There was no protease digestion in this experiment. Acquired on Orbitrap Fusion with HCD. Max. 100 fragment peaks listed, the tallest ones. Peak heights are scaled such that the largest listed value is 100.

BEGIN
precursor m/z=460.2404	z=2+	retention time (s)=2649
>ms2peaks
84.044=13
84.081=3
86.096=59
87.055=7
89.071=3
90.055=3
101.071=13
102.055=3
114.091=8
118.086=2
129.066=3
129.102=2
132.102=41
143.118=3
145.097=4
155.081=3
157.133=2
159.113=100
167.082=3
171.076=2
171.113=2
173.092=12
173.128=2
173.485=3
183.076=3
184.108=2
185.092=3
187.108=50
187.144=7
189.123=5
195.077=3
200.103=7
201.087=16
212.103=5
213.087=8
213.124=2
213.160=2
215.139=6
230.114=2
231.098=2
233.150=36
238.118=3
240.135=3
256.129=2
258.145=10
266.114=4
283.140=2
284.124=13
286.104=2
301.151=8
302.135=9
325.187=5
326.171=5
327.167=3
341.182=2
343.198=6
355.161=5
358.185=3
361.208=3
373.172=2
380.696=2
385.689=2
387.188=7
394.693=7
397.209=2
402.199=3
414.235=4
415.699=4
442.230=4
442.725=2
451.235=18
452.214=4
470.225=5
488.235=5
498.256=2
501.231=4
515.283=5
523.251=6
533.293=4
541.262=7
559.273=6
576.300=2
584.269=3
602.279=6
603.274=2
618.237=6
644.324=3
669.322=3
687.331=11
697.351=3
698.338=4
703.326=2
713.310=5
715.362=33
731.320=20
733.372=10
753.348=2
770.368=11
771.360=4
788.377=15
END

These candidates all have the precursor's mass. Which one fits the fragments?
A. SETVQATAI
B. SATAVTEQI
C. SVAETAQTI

The peptide is SVAETAQTI (C). Tally of matched b and y ions: 2 for A, 2 for B and 12 for C.

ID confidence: 99%
Fragment annotation: 84.044: imm E-H2O | 86.096: imm L/I | 101.071: imm Q | 102.055: imm E | 114.091: y1-H2O | 132.102: y1 | 143.118: internal VA-CO | 145.097: internal TA-CO | 155.081: internal TA-H2O | 159.113: a2 | 171.113: internal VA | 173.092: internal TA | 183.076: internal AE-H2O | 187.108: b2 | 200.103: internal AQ | 201.087: internal AE | 212.103: internal QT-H2O | 213.087: internal ET-H2O | 215.139: y2-H2O | 230.114: internal QT | 231.098: internal ET | 233.150: y2 | 240.135: b3-H2O | 258.145: b3 | 283.140: internal TAQ-H2O | 284.124: internal AET-H2O | 301.151: internal TAQ | 302.135: internal AET | 343.198: y3-H2O | 361.208: y3 | 373.172: internal AETA | 387.188: b4 | 402.199: internal TAQT | 414.235: y4-H2O | 451.235: precursor-H2O²⁺ | 470.225: b5-H2O | 488.235: b5 | 515.283: y5-H2O | 533.293: y5 | 541.262: b6-H2O | 559.273: b6 | 644.324: y6-H2O | 669.322: b7-H2O | 687.331: b7 | 715.362: y7-H2O | 733.372: y7 | 770.368: b8-H2O | 788.377: b8